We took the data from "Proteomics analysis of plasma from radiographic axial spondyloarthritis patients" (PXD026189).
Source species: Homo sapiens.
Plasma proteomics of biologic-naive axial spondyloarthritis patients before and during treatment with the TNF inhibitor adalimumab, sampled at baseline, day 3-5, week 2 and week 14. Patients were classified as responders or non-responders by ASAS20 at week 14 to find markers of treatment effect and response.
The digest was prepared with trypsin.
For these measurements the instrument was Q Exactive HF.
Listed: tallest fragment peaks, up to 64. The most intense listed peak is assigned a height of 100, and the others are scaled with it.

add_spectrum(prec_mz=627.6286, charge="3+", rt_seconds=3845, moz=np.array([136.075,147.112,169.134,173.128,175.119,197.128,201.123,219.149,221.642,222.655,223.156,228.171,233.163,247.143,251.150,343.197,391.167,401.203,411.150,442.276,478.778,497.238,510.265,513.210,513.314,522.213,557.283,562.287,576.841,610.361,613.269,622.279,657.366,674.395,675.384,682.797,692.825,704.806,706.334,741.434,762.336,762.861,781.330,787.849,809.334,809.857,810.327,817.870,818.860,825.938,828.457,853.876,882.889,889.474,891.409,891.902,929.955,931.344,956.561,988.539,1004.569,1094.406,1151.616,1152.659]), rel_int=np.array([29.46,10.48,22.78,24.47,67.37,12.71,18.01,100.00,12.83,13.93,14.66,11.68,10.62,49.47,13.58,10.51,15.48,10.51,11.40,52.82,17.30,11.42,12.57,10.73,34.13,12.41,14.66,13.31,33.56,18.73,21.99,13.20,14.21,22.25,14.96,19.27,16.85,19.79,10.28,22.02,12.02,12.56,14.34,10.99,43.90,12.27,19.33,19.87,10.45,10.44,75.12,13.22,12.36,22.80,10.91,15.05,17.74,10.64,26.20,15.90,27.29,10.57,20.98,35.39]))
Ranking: {"VFLDC(+57.02)C(+57.02)NYITELRR with a sodium ion in place of a proton (+21.982 Da) (unlocalised)": "90%"}
Organism: Homo sapiens
Ion assignments: 175.119 [y1 +R] | 222.655 [y3^2 +LR] | 674.395 [y5 +TE] | 692.825 [y10^2] | 817.870 [y12^2 +LD(+21.98)] | 891.409 [y13^2 +F] | 247.143 [b2 +VF] | 497.238 [b4 +LD(+21.98)] | 931.344 [b7 +C(+57.02)C(+57.02)N] | 1094.406 [b8 +Y] | 853.876 [b13^2] | 657.366 [y5-17] | 882.889 [y13-17^2] | 219.149 [a2] | 136.075 [immonium Y]